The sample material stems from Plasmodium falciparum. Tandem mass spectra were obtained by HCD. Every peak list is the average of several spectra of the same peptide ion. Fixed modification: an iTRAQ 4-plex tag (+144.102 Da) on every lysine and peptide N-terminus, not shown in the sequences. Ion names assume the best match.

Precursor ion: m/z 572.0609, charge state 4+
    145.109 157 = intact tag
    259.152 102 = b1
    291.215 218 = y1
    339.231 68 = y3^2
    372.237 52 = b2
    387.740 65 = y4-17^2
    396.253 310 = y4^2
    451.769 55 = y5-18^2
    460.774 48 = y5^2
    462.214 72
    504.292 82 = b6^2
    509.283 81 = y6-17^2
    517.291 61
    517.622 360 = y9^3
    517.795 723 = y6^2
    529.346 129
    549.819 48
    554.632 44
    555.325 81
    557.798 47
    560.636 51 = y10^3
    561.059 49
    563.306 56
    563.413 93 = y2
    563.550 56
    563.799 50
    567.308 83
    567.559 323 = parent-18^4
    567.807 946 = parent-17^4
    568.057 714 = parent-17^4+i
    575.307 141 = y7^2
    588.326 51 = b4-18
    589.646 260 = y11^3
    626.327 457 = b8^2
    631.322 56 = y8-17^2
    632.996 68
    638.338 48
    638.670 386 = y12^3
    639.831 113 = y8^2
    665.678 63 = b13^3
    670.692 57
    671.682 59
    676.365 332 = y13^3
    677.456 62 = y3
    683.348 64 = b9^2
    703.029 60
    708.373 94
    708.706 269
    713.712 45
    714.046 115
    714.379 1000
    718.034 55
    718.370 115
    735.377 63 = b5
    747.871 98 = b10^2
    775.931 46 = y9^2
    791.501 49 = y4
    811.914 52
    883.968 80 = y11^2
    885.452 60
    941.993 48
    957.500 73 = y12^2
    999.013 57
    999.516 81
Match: NLFSEKEDNENNKK
Probability correct: 0.99
Close rivals: nothing close
Modified residues: only the fixed ones | Formula: C87[13C]12H161N25[15N]4O32 | Matched intensity: 69% | Protein match: Serine-repeat antigen protein 5 (SERA5, Q9TY95) | Species: Plasmodium falciparum | Residues whose order the peaks leave open: none